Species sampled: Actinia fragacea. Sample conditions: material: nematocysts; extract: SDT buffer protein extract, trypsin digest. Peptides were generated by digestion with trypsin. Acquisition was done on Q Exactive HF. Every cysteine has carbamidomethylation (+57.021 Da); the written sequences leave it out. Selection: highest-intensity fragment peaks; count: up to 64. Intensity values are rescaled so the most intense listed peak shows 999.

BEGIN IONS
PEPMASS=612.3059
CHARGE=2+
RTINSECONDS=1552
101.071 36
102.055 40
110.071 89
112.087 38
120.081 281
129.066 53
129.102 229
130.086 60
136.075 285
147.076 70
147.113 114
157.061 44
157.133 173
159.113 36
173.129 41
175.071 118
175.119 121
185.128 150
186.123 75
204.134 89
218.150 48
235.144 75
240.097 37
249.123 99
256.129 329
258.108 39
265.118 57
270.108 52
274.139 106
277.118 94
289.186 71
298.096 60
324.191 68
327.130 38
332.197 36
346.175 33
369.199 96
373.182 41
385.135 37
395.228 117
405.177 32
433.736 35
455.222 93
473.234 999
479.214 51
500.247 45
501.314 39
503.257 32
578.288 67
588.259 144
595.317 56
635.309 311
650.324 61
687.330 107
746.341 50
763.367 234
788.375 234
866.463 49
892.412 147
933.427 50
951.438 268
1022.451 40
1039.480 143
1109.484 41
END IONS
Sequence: ALFEQGSSSAAR - near certain, 99%
Formula: C51H82N16O19
Intensity explained: 28%
Backbone bonds with an ion: 6 of 11
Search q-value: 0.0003
Protein match: Xin actin-binding repeat-containing protein 2-like isoform X2 (LOC116287130, A0A6P8H2I3)
Protein positions: 255-266
Neutral mass: 1222.597 Da
Order taken from the database: A1-L2, S7-A11
Fragment matches: imm Q (101.071); imm E (102.055); imm R-NH3 (112.087); imm F (120.081); a(2) (157.133); y(1) (175.119); b(2) (185.128); b(3) (332.197); y(8)-H2O²⁺ (373.182); int. FEQ (405.177); y(6) (578.288); y(7) (635.309); y(8)-NH3 (746.341); y(8) (763.367); y(9) (892.412); y(10)-NH3 (1022.451); y(10) (1039.480)